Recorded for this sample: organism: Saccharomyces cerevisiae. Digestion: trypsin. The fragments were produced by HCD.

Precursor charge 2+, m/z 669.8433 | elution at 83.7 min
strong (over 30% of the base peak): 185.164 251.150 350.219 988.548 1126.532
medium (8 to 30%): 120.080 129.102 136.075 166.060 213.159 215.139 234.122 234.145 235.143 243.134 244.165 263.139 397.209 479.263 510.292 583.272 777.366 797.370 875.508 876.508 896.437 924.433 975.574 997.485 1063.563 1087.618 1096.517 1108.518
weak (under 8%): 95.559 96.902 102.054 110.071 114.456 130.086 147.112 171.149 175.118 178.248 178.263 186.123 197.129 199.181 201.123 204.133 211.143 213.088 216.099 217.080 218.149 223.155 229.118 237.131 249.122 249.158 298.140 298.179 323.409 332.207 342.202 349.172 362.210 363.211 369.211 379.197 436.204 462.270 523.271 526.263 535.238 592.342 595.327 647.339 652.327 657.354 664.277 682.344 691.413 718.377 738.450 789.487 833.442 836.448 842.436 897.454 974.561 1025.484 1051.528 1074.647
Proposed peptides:
#1 VIETVDVFSDSK [99%]
PTMs: none; Mass error: +0.4 ppm; Matched intensity: 26%; Backbone bonds with an ion: 10 of 11; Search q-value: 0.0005; Measured neutral mass: 1337.672 Da; Specificity: one end was not made by the enzyme; Stretches of unproven order: V1-I2
Peak labels: 102.05 -> immonium E, 120.08 -> immonium F, 129.10 -> y1-H2O, 130.09 -> y1-NH3, 147.11 -> y1, 185.16 -> a2, 213.16 -> b2, 234.15 -> y2, 342.20 -> b3, 349.17 -> y3, 436.20 -> y4, 583.27 -> y5, 657.35 -> b6, 682.34 -> y6, 797.37 -> y7, 896.44 -> y8, 997.49 -> y9, 1108.52 -> y10-H2O, 1126.53 -> y10